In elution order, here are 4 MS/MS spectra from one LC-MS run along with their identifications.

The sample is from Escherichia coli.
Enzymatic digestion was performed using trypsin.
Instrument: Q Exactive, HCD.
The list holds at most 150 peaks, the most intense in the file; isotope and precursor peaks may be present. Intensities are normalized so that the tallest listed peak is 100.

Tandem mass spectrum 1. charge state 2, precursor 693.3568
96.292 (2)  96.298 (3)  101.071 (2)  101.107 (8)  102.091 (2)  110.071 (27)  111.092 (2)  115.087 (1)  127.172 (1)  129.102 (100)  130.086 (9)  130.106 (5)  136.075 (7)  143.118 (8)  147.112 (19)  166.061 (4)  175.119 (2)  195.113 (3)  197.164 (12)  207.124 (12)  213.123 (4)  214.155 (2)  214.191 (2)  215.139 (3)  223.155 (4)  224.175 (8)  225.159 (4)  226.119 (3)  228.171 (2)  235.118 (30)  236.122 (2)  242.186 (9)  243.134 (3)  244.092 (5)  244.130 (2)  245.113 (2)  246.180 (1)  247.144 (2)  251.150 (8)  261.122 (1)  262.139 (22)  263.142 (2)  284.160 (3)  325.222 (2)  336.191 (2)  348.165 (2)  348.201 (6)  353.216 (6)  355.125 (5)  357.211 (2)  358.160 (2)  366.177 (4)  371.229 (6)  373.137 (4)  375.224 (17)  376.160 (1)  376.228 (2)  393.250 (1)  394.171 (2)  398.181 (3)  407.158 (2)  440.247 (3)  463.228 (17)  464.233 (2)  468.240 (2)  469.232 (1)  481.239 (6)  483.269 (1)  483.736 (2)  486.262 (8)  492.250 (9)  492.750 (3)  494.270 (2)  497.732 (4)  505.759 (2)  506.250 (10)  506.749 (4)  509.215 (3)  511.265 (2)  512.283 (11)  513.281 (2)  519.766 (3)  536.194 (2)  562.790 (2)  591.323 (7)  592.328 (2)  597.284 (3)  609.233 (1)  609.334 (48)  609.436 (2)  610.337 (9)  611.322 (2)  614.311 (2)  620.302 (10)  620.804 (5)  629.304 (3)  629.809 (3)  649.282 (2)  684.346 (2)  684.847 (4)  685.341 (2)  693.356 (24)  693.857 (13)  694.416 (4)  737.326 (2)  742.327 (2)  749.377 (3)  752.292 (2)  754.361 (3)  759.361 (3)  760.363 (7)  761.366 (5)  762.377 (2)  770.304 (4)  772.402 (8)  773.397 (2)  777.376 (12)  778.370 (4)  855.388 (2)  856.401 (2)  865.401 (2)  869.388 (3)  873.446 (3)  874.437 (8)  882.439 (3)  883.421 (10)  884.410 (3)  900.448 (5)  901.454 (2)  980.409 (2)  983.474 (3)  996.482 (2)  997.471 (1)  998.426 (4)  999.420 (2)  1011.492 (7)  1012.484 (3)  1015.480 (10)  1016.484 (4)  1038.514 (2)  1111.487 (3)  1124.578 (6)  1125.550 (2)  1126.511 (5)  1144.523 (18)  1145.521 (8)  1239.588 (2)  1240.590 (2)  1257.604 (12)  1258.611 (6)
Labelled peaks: 147.11 -> y1 +K, 262.14 -> y2 +D, 375.22 -> y3 +L, 512.28 -> y4 +H, 609.33 -> y5 +P, 772.40 -> y6 +Y, 900.45 -> y7 +Q, 1015.48 -> y8 +D, 1144.52 -> y9 +E, 1257.60 -> y10 +L, 629.30 -> y10²⁺, 242.19 -> b2 +KL, 371.23 -> b3 +E, 486.26 -> b4 +D, 614.31 -> b5 +Q, 777.38 -> b6 +Y, 874.44 -> b7 +P, 1011.49 -> b8 +H, 506.25 -> b8²⁺, 1124.58 -> b9 +L, 562.79 -> b9²⁺, 1239.59 -> b10 +D, 620.30 -> b10²⁺, 129.10 -> y1-H2O, 130.09 -> y1-NH3, 244.13 -> y2-H2O, 245.11 -> y2-NH3, 357.21 -> y3-H2O, 494.27 -> y4-H2O, 591.32 -> y5-H2O, 882.44 -> y7-H2O, 883.42 -> y7-NH3, 997.47 -> y8-H2O, 1126.51 -> y9-H2O, 224.18 -> b2-H2O, 225.16 -> b2-NH3, 353.22 -> b3-H2O, 468.24 -> b4-H2O, 469.23 -> b4-NH3, 597.28 -> b5-NH3, 759.36 -> b6-H2O, 760.36 -> b6-NH3, 856.40 -> b7-H2O, 497.73 -> b8-NH3²⁺, 101.11 -> a1, 214.19 -> a2, 749.38 -> a6, 684.35 -> p-H2O²⁺, 684.85 -> p-NH3²⁺, 693.36 -> p²⁺, 207.12 -> int(PH-CO), 215.14 -> int(LE-CO), 223.16 -> int(HL-CO), 235.12 -> int(PH), 243.13 -> int(LE), 244.09 -> int(DQ), 251.15 -> int(HL), 261.12 -> int(YP), 348.20 -> int(PHL), 355.13 -> int(EDQ-H2O), 358.16 -> int(LED), 366.18 -> int(HLD), 373.14 -> int(EDQ), 398.18 -> int(YPH), 407.16 -> int(DQY), 463.23 -> int(PHLD), 511.27 -> int(YPHL), 536.19 -> int(EDQY), 101.07 -> imm. Q, 110.07 -> imm. H, 136.08 -> imm. Y, 130.11 -> y1-H2O M+1, 236.12 -> int(PH) M+1, 263.14 -> y2 M+1, 376.23 -> y3 M+1, 464.23 -> int(PHLD) M+1, 506.75 -> b8²⁺ M+1, 513.28 -> y4 M+1, 592.33 -> y5-H2O M+1, 610.34 -> y5 M+1, 620.80 -> b10²⁺ M+1, 629.81 -> y10²⁺ M+1, 693.86 -> p²⁺ M+1, 761.37 -> b6-NH3 M+1, 901.45 -> y7 M+1, 1016.48 -> y8 M+1, 1145.52 -> y9 M+1, 1240.59 -> b10 M+1, 1258.61 -> y10 M+1
Candidates: {"KLEDQYPHLDK": "99%"}
Chemical formula: C62H96N16O20 | Mass error: +0.3 ppm | Bonds covered: 10 of 10 | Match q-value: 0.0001

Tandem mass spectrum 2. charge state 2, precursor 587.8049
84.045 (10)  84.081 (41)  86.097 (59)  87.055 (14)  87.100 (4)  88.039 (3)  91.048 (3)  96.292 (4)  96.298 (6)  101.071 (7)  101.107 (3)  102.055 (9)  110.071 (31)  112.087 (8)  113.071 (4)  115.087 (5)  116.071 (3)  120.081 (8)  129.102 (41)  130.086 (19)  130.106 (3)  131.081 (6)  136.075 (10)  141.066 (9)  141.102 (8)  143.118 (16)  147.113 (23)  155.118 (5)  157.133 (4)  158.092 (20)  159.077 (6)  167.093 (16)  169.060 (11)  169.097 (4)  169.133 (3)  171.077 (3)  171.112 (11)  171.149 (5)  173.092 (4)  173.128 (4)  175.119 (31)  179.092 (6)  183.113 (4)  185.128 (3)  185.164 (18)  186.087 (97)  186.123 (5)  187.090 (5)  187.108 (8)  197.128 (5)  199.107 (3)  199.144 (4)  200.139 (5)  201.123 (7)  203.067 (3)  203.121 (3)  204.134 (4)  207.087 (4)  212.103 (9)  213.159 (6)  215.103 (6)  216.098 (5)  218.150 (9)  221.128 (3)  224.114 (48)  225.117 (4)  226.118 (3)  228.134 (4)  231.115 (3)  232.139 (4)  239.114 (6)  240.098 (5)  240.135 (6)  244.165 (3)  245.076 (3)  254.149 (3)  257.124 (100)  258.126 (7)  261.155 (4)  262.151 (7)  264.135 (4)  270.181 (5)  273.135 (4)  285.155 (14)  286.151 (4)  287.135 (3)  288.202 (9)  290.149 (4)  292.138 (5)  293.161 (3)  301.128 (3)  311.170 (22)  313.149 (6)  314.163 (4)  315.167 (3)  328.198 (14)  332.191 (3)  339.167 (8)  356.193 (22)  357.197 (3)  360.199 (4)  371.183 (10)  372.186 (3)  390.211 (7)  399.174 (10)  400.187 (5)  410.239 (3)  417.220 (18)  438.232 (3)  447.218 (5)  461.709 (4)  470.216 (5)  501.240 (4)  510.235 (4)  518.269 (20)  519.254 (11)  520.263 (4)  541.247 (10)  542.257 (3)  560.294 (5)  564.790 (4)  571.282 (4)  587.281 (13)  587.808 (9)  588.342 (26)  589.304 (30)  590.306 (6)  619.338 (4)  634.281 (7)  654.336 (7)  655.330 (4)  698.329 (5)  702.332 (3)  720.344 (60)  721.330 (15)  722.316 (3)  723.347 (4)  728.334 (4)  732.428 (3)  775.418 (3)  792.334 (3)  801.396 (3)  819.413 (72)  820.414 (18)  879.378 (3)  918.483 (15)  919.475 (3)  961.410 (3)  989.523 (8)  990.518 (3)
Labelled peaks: 175.12 -> y1 +R, 232.14 -> y2 +G, 360.20 -> y4 +GA, 417.22 -> y5 +G, 518.27 -> y6 +T, 720.34 -> y8 +MA, 819.41 -> y9 +V, 918.48 -> y10 +V, 989.52 -> y11 +A, 186.09 -> b2 +AN, 257.12 -> b3 +A, 356.19 -> b4 +V, 286.15 -> y3-NH3, 501.24 -> y6-NH3, 702.33 -> y8-H2O, 801.40 -> y9-H2O, 169.06 -> b2-NH3, 239.11 -> b3-H2O, 240.10 -> b3-NH3, 339.17 -> b4-NH3, 438.23 -> b5-NH3, 158.09 -> a2, 328.20 -> a4, 216.10 -> int(TGG), 270.18 -> int(AVV), 285.16 -> int(NAV), 287.14 -> int(ATGG), 87.06 -> imm. N, 112.09 -> imm. R-NH3, 187.09 -> b2 M+1, 258.13 -> b3 M+1, 357.20 -> b4 M+1, 820.41 -> y9 M+1, 990.52 -> y11 M+1
Candidates: {"ANAVVMATGGAGR": "99%"}
Chemical formula: C47H83N17O16S | Mass error: +2.4 ppm | Bonds covered: 9 of 12 | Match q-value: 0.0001

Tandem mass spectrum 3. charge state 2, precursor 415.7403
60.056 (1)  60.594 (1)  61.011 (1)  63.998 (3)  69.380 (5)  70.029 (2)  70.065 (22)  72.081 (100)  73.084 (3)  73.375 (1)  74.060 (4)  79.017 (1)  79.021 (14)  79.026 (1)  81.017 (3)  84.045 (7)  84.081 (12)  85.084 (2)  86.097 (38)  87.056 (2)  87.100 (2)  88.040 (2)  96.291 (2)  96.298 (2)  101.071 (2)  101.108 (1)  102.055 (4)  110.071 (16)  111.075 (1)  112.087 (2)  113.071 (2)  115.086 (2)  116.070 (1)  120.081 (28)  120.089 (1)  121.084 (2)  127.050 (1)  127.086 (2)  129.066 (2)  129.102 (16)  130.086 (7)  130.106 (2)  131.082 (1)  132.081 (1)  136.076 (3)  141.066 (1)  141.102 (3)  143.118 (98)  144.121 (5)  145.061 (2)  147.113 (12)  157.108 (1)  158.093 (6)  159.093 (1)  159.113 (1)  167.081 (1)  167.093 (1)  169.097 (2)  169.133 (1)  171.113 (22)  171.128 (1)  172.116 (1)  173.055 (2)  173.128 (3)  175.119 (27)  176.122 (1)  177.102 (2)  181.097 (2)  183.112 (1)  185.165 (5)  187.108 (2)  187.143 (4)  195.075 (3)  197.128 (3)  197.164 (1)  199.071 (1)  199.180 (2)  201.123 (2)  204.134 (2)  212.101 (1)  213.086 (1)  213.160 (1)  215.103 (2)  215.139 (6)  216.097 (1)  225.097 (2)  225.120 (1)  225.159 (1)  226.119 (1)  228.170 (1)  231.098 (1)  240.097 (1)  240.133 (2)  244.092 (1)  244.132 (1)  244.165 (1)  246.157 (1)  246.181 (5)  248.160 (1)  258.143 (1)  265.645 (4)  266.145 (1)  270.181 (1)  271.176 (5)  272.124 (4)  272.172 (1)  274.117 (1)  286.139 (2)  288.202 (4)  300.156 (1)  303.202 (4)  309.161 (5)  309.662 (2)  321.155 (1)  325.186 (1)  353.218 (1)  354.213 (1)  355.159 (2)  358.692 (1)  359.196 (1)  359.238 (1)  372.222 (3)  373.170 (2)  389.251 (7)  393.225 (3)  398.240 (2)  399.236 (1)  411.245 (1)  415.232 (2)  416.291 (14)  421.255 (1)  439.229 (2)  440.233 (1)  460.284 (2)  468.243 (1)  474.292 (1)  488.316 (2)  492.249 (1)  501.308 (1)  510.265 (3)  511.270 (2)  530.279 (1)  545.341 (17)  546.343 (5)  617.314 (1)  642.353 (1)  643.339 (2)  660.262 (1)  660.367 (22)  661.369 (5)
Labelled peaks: 175.12 -> y1 +R, 288.20 -> y2 +L, 389.25 -> y3 +T, 488.32 -> y4 +V, 545.34 -> y5 +G, 660.37 -> y6 +D, 171.11 -> b2 +AV, 286.14 -> b3 +D, 157.11 -> y1-H2O, 158.09 -> y1-NH3, 271.18 -> y2-NH3, 372.22 -> y3-NH3, 642.35 -> y6-H2O, 643.34 -> y6-NH3, 143.12 -> a2, 258.14 -> a3, 145.06 -> int(DG-CO), 173.06 -> int(DG), 173.13 -> int(VT-CO), 183.11 -> int(VT-H2O), 187.11 -> int(VD-CO), 187.14 -> int(TL-CO), 197.13 -> int(TL-H2O), 201.12 -> int(VT), 215.10 -> int(VD), 215.14 -> int(TL), 272.12 -> int(VDG), 373.17 -> int(DGVT), 72.08 -> imm. V, 74.06 -> imm. T, 86.10 -> imm. L/I, 88.04 -> imm. D, 112.09 -> imm. R-NH3, 73.08 -> imm. V M+1, 87.10 -> imm. L/I M+1, 144.12 -> a2 M+1, 172.12 -> b2 M+1, 176.12 -> y1 M+1, 546.34 -> y5 M+1, 661.37 -> y6 M+1
Candidates: {"AVDGVTLR": "99%"}
Chemical formula: C35H63N11O12 | Mass error: +0.3 ppm | Bonds covered: 6 of 7 | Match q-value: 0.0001

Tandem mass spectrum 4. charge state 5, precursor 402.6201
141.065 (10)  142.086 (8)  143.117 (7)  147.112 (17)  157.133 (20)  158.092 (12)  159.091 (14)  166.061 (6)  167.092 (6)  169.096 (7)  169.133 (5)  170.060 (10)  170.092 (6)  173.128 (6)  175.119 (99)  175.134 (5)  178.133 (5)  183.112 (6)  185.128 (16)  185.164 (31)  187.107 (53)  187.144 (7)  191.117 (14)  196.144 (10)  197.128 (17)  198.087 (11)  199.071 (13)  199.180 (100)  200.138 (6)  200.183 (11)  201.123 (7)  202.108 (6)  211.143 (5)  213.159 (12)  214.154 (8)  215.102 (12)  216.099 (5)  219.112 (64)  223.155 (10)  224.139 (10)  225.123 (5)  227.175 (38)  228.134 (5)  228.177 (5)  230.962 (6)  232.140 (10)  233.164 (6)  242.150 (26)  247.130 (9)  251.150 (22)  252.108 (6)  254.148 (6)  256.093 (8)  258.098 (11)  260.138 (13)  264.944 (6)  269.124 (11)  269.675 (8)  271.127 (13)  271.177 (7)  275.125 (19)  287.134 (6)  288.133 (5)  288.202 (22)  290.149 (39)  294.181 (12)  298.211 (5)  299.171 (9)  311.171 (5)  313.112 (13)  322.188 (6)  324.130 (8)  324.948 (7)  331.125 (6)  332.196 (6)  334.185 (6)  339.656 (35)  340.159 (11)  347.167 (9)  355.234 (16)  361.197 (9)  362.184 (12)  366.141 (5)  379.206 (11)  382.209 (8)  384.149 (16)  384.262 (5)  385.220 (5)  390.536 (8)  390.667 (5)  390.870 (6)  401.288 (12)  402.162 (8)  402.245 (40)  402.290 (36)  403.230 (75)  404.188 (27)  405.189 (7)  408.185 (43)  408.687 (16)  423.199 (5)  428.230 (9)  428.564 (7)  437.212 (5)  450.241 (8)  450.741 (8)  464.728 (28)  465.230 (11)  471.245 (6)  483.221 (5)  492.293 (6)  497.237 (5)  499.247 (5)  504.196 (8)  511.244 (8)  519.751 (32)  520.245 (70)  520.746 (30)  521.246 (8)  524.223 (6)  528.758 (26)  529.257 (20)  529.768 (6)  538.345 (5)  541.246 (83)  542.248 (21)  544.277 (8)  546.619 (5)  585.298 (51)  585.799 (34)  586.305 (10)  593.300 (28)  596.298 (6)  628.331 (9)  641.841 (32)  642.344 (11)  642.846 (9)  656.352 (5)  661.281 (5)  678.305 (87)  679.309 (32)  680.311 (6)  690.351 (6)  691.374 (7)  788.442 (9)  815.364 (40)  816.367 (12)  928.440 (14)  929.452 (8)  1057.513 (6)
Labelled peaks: 175.12 -> y1 +R, 290.15 -> y2 +D, 541.25 -> y4 +HN, 271.13 -> y4²⁺, 678.31 -> y5 +H, 339.66 -> y5²⁺, 815.36 -> y6 +H, 408.19 -> y6²⁺, 928.44 -> y7 +L, 464.73 -> y7²⁺, 528.76 -> y8²⁺ +Q, 585.30 -> y9²⁺ +I, 390.54 -> y9³⁺, 641.84 -> y10²⁺ +L, 428.23 -> y10³⁺, 691.37 -> y11²⁺ +V, 227.18 -> b2 +LL, 298.21 -> b3 +A, 355.23 -> b4 +G, 628.33 -> b7 +GTD, 158.09 -> y1-NH3, 524.22 -> y4-NH3, 661.28 -> y5-NH3, 519.75 -> y8-H2O²⁺, 520.25 -> y8-NH3²⁺, 199.18 -> a2, 157.13 -> int(LA-CO), 185.13 -> int(LA), 185.16 -> int(VL-CO), 187.11 -> int(DV-CO), 198.09 -> int(GGT-H2O), 213.16 -> int(VL), 214.15 -> int(IQ-CO), 215.10 -> int(DV), 216.10 -> int(GGT), 223.16 -> int(LH-CO), 242.15 -> int(IQ), 247.13 -> int(HH-CO), 251.15 -> int(LH), 252.11 -> int(HN), 275.13 -> int(HH), 287.13 -> int(AGGT), 299.17 -> int(LAGG), 331.13 -> int(GGTD), 379.21 -> int(QLH), 492.29 -> int(IQLH), 504.20 -> int(HHND), 200.18 -> a2 M+1, 228.18 -> b2 M+1, 340.16 -> y5²⁺ M+1, 390.87 -> y9³⁺ M+1, 408.69 -> y6²⁺ M+1, 428.56 -> y10³⁺ M+1, 465.23 -> y7²⁺ M+1, 520.75 -> y8-NH3²⁺ M+1, 521.25 -> y8-NH3²⁺ M+2, 529.26 -> y8²⁺ M+1, 542.25 -> y4 M+1, 585.80 -> y9²⁺ M+1, 586.31 -> y9²⁺ M+2, 642.34 -> y10²⁺ M+1, 642.85 -> y10²⁺ M+2, 679.31 -> y5 M+1, 680.31 -> y5 M+2, 816.37 -> y6 M+1, 929.45 -> y7 M+1
Candidates: {"LLAGGTDVLIQLHHHNDR": "99%"}
Chemical formula: C87H141N29O26 | Mass error: +1.9 ppm | Bonds covered: 13 of 17 | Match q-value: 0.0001